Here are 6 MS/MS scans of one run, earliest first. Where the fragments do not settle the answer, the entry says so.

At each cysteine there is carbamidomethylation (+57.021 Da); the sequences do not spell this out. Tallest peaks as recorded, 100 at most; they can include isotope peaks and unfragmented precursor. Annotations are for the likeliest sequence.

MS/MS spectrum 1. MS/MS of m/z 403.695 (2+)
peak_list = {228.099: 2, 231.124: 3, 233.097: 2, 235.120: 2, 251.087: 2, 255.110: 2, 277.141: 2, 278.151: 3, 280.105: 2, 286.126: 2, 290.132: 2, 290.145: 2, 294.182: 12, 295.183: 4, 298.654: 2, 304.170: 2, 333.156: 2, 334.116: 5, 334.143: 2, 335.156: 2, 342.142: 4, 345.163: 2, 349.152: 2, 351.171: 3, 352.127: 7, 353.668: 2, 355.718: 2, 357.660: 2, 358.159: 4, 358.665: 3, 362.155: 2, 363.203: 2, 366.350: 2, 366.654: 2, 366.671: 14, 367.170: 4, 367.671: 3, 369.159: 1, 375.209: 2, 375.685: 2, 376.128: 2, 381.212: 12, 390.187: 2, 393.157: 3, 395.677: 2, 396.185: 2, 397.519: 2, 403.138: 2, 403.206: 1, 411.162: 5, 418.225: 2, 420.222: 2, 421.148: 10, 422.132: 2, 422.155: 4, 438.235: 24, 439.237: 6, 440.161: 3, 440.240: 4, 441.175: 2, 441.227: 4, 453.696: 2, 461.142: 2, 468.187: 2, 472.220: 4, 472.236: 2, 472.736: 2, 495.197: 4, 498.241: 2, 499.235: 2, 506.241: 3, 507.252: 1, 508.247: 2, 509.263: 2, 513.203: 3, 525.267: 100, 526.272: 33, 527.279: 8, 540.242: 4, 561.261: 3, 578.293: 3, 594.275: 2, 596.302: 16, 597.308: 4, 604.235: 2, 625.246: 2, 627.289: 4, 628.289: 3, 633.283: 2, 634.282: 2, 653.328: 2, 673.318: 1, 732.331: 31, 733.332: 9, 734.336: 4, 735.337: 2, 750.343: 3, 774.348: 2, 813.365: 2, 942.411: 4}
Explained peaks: no ion series assigned
Leading candidate: unknown
Neutral mass: 805.375 Da

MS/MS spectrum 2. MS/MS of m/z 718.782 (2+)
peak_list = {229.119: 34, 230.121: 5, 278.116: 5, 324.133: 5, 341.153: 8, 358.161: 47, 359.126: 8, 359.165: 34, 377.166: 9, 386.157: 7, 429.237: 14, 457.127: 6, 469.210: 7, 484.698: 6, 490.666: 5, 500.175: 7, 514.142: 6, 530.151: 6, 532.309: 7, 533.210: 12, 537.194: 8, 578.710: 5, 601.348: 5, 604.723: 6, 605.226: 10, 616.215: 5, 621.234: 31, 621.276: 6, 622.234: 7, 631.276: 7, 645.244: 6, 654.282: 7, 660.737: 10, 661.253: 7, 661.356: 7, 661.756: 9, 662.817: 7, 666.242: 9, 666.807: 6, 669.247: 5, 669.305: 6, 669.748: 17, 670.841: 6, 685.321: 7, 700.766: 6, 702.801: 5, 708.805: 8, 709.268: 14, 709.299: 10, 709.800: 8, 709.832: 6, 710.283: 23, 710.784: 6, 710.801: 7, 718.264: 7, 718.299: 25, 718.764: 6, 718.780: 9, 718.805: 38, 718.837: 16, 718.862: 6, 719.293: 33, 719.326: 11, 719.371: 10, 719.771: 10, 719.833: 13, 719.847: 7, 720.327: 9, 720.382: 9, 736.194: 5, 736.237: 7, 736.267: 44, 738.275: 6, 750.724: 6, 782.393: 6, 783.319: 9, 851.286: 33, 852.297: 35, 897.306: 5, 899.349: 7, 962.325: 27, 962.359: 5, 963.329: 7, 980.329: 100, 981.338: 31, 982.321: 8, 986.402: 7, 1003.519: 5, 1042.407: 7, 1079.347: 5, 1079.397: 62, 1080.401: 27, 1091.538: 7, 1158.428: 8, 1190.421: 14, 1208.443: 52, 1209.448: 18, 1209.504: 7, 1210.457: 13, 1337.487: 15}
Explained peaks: no ion series assigned
Leading candidate: none found
Neutral mass: 1435.549 Da

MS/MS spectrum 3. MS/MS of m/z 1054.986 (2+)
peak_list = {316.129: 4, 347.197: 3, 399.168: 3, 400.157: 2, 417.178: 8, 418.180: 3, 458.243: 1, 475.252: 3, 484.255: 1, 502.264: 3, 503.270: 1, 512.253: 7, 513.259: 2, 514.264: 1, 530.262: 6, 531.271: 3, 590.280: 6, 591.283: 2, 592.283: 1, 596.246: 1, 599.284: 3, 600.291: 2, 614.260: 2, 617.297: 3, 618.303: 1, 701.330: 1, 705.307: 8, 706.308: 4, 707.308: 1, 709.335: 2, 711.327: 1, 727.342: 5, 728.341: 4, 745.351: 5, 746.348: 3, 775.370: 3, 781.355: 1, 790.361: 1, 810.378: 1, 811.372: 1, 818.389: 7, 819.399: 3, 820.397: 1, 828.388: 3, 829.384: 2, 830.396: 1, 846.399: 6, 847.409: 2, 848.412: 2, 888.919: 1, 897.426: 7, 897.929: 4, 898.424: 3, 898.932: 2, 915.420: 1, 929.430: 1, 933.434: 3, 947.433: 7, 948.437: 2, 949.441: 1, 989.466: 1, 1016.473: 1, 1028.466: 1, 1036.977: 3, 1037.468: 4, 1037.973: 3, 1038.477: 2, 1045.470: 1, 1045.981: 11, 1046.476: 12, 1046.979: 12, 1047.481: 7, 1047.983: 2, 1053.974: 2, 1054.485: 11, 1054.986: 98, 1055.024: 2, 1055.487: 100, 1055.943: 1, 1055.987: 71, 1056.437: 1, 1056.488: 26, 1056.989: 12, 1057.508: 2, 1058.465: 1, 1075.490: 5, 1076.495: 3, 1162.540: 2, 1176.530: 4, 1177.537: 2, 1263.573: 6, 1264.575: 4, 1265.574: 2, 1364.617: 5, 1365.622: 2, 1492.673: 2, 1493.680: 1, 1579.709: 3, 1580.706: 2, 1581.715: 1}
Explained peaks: no ion series assigned
Leading candidate: unknown
Neutral mass: 2107.957 Da

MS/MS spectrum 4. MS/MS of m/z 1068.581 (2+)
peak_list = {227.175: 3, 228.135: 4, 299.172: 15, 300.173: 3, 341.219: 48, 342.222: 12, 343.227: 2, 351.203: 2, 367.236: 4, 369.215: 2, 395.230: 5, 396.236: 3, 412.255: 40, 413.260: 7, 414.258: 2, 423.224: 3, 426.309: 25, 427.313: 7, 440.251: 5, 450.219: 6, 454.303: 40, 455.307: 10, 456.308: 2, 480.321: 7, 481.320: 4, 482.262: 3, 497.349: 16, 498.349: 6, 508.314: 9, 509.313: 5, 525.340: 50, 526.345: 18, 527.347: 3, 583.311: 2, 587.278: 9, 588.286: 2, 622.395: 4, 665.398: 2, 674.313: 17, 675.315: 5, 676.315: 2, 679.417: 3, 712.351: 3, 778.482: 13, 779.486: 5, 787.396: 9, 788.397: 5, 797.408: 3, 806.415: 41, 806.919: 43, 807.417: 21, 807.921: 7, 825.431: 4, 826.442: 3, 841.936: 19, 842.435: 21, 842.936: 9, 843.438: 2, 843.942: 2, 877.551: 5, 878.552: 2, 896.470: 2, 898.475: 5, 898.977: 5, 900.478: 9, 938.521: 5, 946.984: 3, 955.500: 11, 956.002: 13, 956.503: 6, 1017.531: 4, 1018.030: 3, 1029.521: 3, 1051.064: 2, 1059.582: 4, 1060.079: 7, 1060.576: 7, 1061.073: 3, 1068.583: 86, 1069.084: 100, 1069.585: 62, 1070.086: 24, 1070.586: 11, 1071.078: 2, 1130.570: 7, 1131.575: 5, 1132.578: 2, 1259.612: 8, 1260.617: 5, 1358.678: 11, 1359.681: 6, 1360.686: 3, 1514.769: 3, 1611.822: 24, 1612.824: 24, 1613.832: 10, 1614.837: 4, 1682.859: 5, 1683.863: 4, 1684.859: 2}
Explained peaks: no ion series assigned
Leading candidate: no peptide assigned
Neutral mass: 2135.147 Da

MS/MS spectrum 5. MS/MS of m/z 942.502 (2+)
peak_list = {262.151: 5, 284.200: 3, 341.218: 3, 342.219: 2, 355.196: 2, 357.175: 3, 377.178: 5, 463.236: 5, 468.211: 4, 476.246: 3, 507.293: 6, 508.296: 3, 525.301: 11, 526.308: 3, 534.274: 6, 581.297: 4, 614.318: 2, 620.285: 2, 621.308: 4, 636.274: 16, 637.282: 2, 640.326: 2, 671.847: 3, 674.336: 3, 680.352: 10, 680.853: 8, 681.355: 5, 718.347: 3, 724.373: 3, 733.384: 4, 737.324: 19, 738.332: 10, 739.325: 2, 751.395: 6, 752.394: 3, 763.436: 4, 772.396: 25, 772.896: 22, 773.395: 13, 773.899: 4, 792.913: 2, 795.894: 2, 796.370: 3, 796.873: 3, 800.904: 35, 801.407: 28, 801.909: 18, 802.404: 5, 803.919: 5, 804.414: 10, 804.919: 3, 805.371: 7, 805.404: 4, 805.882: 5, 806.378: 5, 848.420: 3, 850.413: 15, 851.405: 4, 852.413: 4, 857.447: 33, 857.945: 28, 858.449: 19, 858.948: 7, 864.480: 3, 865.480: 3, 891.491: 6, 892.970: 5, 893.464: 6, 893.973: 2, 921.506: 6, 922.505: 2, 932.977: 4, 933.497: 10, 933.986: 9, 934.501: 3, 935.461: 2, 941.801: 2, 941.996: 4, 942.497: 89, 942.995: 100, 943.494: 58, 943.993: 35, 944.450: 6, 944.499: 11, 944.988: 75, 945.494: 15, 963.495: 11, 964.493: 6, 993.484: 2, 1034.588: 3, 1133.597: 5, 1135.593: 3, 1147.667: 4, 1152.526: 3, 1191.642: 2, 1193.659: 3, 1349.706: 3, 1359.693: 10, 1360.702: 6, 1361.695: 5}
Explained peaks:
| m/z | ion |
|---|---|
| 262.15 | y2 |
| 284.20 | b3 |
| 341.22 | b4 |
| 355.20 | int(LGPS) |
| 377.18 | y3 |
| 468.21 | int(PSPEG) |
| 476.25 | y4 |
| 507.29 | b6-H2O |
| 508.30 | b6-H2O M+1 |
| 525.30 | b6 |
| 526.31 | b6 M+1 |
| 581.30 | int(PSPEGL) |
| 636.27 | y5 |
| 637.28 | y5 M+1 |
| 680.35 | y12++ |
| 680.85 | y12++ M+1 |
| 681.36 | y12++ M+2 |
| 733.38 | b8-H2O |
| 737.32 | y6 |
| 738.33 | y6 M+1 |
| 751.40 | b8 |
| 752.39 | b8 M+1 |
| 772.40 | y14++ |
| 772.90 | y14++ M+1 |
| 773.40 | y14++ M+2 |
| 773.90 | y14++ M+3 |
| 800.90 | y15++ |
| 801.41 | y15++ M+1 |
| 801.91 | y15++ M+2 |
| 802.40 | y15++ M+3 |
| 850.41 | y7 |
| 857.45 | y16++ |
| 857.95 | y16++ M+1 |
| 858.45 | y16++ M+2 |
| 858.95 | y16++ M+3 |
| 892.97 | y17++ |
| 893.46 | y17++ M+1 |
| 893.97 | y17++ M+2 |
| 921.51 | b10 |
| 922.51 | b10 M+1 |
| 933.50 | precursor-H2O++ |
| 933.99 | precursor-NH3++ |
| 942.50 | precursor++ |
| 943.00 | precursor++ M+1 |
| 943.49 | precursor++ M+2 |
| 943.99 | precursor++ M+3 |
| 963.50 | y8 |
| 964.49 | y8 M+1 |
| 1034.59 | b11 |
| 1133.60 | y10 |
| 1147.67 | b12 |
| 1359.69 | y12 |
| 1360.70 | y12 M+1 |
| 1361.70 | y12 M+2 |
Leading candidate: VALGPSPEGLLLTCVDSR - likely, 75%
Neutral mass: 1882.989 Da

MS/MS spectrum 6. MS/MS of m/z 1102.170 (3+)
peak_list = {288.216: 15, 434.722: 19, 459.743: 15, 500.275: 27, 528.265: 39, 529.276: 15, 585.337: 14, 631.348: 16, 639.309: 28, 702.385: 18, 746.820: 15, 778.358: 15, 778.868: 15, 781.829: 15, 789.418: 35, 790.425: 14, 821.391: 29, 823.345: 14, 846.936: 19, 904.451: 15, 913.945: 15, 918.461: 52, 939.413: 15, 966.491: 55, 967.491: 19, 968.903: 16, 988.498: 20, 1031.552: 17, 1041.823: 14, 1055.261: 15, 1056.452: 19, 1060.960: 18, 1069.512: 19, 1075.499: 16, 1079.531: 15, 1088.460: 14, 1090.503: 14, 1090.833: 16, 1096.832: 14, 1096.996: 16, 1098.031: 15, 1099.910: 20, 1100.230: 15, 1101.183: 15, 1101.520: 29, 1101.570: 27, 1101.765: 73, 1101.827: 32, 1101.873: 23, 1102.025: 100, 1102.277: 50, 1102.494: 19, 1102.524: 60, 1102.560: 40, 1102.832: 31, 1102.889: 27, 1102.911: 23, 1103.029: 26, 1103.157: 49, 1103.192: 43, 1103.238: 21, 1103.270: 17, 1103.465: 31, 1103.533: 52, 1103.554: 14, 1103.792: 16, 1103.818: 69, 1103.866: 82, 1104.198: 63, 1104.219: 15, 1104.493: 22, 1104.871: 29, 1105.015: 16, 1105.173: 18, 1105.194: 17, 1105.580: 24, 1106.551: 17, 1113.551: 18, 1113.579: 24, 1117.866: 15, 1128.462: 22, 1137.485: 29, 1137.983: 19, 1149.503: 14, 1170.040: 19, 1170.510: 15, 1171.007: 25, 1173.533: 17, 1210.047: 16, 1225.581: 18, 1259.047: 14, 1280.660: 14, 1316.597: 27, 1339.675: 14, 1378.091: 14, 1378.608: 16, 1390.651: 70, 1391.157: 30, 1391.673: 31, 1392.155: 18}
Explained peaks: no ion series assigned
Leading candidate: no reliable match
Neutral mass: 3303.488 Da

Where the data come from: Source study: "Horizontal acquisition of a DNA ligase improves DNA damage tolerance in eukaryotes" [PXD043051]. The sample material stems from Adineta vaga. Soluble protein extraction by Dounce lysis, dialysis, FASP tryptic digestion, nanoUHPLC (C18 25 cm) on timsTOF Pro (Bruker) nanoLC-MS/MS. Sample details: material: whole animal soluble protein extract. Digestion: trypsin. For these measurements the instrument was timsTOF Pro.